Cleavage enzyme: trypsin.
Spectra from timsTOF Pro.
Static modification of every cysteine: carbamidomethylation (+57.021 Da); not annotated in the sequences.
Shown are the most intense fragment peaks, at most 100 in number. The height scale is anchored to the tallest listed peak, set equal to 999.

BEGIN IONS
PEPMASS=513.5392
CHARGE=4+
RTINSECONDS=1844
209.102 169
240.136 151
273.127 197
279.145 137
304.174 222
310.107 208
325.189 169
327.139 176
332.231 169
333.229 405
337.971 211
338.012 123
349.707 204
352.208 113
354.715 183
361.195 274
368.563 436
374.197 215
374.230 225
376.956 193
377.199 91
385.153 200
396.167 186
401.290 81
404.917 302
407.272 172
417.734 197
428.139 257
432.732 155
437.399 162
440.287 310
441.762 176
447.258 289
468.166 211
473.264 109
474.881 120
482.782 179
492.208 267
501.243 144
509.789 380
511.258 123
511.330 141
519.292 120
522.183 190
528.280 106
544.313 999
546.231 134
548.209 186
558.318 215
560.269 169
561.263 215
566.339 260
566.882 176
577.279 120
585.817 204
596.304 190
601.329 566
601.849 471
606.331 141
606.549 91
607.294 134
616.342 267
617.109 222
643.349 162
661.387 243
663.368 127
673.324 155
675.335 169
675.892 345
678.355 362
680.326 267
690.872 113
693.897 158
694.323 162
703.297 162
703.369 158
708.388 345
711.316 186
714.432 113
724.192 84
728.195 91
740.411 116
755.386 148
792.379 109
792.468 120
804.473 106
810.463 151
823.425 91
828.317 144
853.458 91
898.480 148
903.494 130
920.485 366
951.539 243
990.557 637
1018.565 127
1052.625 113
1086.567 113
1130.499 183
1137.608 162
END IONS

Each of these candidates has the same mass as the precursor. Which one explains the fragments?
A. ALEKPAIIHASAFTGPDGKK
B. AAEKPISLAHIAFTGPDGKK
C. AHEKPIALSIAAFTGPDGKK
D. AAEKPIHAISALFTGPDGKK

AAEKPISLAHIAFTGPDGKK, labeled B. Looking at matched b and y ions, we get 8 for A, 12 for B, 9 for C and 8 for D.

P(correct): 0.99
Matched peaks:
* 240.136 = b5-H2O++
* 332.231 = y3
* 447.258 = y4
* 509.789 = b10++
* 544.313 = y5
* 566.339 = b11++
* 585.817 = y11++
* 601.329 = y6
* 601.849 = b12++
* 792.468 = b8-H2O
* 810.463 = b8
* 920.485 = y9
* 990.557 = y19++
* 1018.565 = b10